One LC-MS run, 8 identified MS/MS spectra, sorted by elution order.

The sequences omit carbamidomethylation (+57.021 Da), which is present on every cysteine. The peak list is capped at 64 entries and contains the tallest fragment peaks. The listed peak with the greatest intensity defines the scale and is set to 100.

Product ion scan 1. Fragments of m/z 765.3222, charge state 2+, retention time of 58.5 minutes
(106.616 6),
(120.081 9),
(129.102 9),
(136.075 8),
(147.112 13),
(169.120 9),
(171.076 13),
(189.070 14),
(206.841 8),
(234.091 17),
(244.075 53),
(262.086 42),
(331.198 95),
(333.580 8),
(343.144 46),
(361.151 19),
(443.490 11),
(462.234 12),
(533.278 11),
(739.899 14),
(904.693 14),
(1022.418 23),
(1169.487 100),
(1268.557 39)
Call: CTVFCDDVAMPSK - very high
Cleavages seen: 7 of 12
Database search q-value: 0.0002
Source protein: Dynein, axonemal, heavy chain 3, isoform D (Dnah3, Q9VZ77)
Ions assigned: 147.11 -> y1+, 331.20 -> y3+, 462.23 -> y4+, 533.28 -> y5+, 1022.42 -> y9+, 1169.49 -> y10+, 1268.56 -> y11+, 262.09 -> b2+, 361.15 -> b3+, 129.10 -> y1-H2O+, 244.08 -> b2-H2O+, 343.14 -> b3-H2O+, 234.09 -> a2+, 120.08 -> immonium F

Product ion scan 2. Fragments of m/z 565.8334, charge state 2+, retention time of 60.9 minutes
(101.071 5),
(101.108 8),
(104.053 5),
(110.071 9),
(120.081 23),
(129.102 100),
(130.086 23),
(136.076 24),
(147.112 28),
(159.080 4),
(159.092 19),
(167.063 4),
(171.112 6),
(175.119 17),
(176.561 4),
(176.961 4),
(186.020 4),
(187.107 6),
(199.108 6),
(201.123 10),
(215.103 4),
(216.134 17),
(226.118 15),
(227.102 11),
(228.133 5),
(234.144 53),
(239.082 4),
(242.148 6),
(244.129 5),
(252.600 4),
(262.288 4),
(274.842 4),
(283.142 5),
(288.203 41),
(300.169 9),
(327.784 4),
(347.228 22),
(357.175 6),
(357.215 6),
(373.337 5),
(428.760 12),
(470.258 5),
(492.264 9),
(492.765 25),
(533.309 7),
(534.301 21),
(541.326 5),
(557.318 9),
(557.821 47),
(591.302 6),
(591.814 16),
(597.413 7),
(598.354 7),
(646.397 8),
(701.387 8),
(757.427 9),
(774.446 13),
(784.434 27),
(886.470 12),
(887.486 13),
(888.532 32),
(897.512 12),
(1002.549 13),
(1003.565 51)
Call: KDIQLWLSK - very high
Cleavages seen: 8 of 8
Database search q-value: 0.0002
Source protein: Male fertility factor kl3 (kl-3, A8Y5B7)
Ions assigned: 147.11 -> y1+, 234.14 -> y2+, 347.23 -> y3+, 533.31 -> y4+, 646.40 -> y5+, 774.45 -> y6+, 1002.55 -> y8+, 244.13 -> b2+, 357.22 -> b3+, 598.35 -> b5+, 784.43 -> b6+, 897.51 -> b7+, 129.10 -> y1-H2O+, 130.09 -> y1-NH3+, 757.43 -> y6-NH3+, 226.12 -> b2-H2O+, 227.10 -> b2-NH3+, 101.11 -> a1+, 216.13 -> a2+, 557.32 -> parent-NH3++, 357.18 -> int. DIQ, 470.26 -> int. DIQL, 101.07 -> immonium Q, 159.09 -> immonium W

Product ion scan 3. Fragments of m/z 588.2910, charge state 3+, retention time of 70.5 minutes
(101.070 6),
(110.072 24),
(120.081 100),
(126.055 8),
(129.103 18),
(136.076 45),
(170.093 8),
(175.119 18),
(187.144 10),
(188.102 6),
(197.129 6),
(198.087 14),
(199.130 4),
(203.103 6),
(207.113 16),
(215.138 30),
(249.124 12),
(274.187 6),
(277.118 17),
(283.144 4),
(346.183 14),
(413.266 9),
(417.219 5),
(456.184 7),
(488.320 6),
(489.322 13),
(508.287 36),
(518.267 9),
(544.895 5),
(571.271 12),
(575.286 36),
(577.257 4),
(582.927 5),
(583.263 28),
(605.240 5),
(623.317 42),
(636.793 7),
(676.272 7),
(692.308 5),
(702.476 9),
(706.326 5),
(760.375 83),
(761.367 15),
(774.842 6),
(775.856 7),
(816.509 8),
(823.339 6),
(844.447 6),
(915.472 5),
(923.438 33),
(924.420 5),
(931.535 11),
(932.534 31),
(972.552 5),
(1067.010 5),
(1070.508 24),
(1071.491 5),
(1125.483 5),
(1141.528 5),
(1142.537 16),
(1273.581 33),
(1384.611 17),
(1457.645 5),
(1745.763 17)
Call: FKDLTFYAAMGTAGGGR - high
Cleavages seen: 6 of 16
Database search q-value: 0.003
Source protein: Dynein-1, subspecies f (Dhc98D, Q9VAV5)
Ions assigned: 175.12 -> y1+, 346.18 -> y4+, 417.22 -> y5+, 518.27 -> y6+, 575.29 -> y7+, 706.33 -> y8+, 120.08 -> immonium F, 136.08 -> immonium Y
Another precursor seems to contribute: QSFEMAFYHDGIYR, charge 3, m/z 588.60; its peaks: 508.29 -> y4+, 623.32 -> y5+, 760.38 -> y6+, 923.44 -> y7+, 1070.51 -> y8+

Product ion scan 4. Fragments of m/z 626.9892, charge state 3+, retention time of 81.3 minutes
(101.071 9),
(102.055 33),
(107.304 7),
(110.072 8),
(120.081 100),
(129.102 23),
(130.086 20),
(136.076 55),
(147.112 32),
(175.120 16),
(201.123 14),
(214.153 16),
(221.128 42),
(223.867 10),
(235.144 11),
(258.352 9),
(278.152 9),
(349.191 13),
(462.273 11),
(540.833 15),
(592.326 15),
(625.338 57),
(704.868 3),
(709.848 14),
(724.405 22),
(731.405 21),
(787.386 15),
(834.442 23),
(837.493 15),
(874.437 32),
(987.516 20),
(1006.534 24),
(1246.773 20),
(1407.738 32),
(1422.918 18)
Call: QLPNTTEEEIVYLAMK - high
Cleavages seen: 7 of 15
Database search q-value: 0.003
Ions assigned: 147.11 -> y1+, 278.15 -> y2+, 349.19 -> y3+, 462.27 -> y4+, 625.34 -> y5+, 724.41 -> y6+, 837.49 -> y7+, 129.10 -> y1-H2O+, 130.09 -> y1-NH3+, 101.07 -> a1+, 214.15 -> a2+, 102.06 -> immonium E, 136.08 -> immonium Y

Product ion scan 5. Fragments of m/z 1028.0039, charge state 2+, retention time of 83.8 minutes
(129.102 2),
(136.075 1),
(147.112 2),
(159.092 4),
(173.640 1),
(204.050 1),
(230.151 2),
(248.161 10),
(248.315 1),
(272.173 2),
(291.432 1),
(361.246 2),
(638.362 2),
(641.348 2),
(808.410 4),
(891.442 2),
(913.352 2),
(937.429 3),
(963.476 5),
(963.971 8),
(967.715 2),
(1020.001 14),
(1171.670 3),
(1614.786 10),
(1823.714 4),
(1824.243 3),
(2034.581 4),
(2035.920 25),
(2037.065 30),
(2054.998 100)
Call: EPVDNRPEFFWNYLTK - very high
Cleavages seen: 8 of 15
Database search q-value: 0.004
Source protein: Male fertility factor kl5 (kl-5, Q5LJN5)
Ions assigned: 147.11 -> y1+, 248.16 -> y2+, 361.25 -> y3+, 638.36 -> y5+, 1614.79 -> y12+, 963.48 -> y15++, 808.41 -> b7+, 937.43 -> b8+, 129.10 -> y1-H2O+, 230.15 -> y2-H2O+, 2055.00 -> parent+, 136.08 -> immonium Y, 159.09 -> immonium W, 963.97 -> y15++ isotope

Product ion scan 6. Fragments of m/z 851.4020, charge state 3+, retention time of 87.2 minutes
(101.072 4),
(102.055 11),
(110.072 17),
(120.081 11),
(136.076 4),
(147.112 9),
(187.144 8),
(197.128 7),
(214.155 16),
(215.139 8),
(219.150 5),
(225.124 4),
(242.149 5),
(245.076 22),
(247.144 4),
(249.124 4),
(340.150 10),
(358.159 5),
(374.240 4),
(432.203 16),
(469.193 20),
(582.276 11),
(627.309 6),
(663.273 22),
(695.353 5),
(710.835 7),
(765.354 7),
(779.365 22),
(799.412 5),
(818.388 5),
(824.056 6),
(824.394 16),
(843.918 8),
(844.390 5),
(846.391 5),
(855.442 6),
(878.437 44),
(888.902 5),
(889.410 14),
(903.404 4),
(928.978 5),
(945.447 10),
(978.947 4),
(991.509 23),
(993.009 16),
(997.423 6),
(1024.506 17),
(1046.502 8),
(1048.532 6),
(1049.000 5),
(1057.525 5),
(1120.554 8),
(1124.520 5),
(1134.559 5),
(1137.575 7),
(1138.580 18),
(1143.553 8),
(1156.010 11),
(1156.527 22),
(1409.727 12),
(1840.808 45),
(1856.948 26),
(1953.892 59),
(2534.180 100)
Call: QIDELIFESTHELM(+15.99)EAM(+15.99)ENIK - high
Cleavages seen: 6 of 20
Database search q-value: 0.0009
Ions assigned: 147.11 -> y1+, 374.24 -> y3+, 997.42 -> y8+, 1840.81 -> y15+, 1953.89 -> y16+, 1156.01 -> y19++, 242.15 -> b2+, 225.12 -> b2-NH3+, 340.15 -> b3-NH3+, 469.19 -> b4-NH3+, 582.28 -> b5-NH3+, 695.35 -> b6-NH3+, 1057.53 -> b9-H2O+, 101.07 -> a1+, 214.16 -> a2+, 358.16 -> int. IDE, 102.06 -> immonium E, 110.07 -> immonium H, 120.08 -> immonium F

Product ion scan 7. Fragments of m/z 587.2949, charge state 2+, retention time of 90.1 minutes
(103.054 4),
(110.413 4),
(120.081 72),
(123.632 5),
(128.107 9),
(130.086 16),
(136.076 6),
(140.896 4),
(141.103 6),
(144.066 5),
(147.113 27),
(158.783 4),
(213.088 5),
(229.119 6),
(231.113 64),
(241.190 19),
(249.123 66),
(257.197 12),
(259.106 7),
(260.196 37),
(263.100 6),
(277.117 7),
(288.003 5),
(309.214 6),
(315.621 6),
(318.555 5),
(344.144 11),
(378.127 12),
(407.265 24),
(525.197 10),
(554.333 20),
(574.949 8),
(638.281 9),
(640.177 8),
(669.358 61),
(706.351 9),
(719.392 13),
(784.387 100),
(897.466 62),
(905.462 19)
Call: EFLDDFFLK - very high
Cleavages seen: 7 of 8
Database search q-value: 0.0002
Ions assigned: 147.11 -> y1+, 260.20 -> y2+, 407.27 -> y3+, 554.33 -> y4+, 669.36 -> y5+, 784.39 -> y6+, 897.47 -> y7+, 277.12 -> b2+, 130.09 -> y1-NH3+, 259.11 -> b2-H2O+, 249.12 -> a2+, 229.12 -> int. LD, 263.10 -> int. DF, 344.14 -> int. LDD, 378.13 -> int. DDF, 525.20 -> int. DDFF, 120.08 -> immonium F

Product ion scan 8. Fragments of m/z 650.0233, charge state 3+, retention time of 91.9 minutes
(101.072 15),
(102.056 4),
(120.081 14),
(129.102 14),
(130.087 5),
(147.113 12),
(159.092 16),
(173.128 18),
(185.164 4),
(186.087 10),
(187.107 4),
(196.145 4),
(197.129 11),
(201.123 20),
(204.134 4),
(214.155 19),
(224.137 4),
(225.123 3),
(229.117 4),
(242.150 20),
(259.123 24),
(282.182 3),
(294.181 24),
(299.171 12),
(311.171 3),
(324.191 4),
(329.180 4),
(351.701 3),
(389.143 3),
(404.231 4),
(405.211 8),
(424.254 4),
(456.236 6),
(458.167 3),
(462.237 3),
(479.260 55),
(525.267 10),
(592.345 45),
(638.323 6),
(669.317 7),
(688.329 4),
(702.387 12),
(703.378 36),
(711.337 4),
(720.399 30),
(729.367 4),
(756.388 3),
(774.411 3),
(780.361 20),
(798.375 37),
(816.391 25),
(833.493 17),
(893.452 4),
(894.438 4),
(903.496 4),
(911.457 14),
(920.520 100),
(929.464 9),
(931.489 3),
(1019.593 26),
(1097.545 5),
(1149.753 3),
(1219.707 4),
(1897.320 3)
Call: QIVSDWSLVSLQLGQFK - very high
Cleavages seen: 11 of 16
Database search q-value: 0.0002
Source protein: Male fertility factor kl3 (kl-3, A8Y5B7)
Ions assigned: 147.11 -> y1+, 294.18 -> y2+, 479.26 -> y4+, 592.35 -> y5+, 720.40 -> y6+, 833.49 -> y7+, 920.52 -> y8+, 1019.59 -> y9+, 1219.71 -> y11+, 242.15 -> b2+, 816.39 -> b7+, 929.46 -> b8+, 129.10 -> y1-H2O+, 130.09 -> y1-NH3+, 404.23 -> y3-H2O+, 405.21 -> y3-NH3+, 462.24 -> y4-NH3+, 703.38 -> y6-NH3+, 903.50 -> y8-NH3+, 224.14 -> b2-H2O+, 225.12 -> b2-NH3+, 324.19 -> b3-NH3+, 525.27 -> b5-H2O+, 711.34 -> b6-H2O+, 798.38 -> b7-H2O+, 911.46 -> b8-H2O+, 101.07 -> a1+, 214.16 -> a2+, 173.13 -> int. SL-CO, 186.09 -> int. GQ, 187.11 -> int. VS, 201.12 -> int. SL, 299.17 -> int. QLG, 311.17 -> int. SLQ-H2O, 329.18 -> int. SLQ, 389.14 -> int. SDW, 120.08 -> immonium F, 159.09 -> immonium W

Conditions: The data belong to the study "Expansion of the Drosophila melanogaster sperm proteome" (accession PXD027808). The sample was prepared from Drosophila melanogaster. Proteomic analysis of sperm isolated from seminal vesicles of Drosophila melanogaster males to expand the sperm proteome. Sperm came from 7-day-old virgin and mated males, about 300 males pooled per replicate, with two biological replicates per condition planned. Sperm in LDS buffer with reducing agent, 1D SDS-PAGE, in-gel trypsin digestion; nano C18 EASY-spray column, 120 min acetonitrile gradient; Q Exactive, data-dependent Top 20 MS/MS. Sample details: strain: w1118; material: sperm from seminal vesicles; time: 7 days old; medium: cornmeal medium. Proteolysis was carried out with trypsin. Tandem mass spectra were obtained on Q Exactive.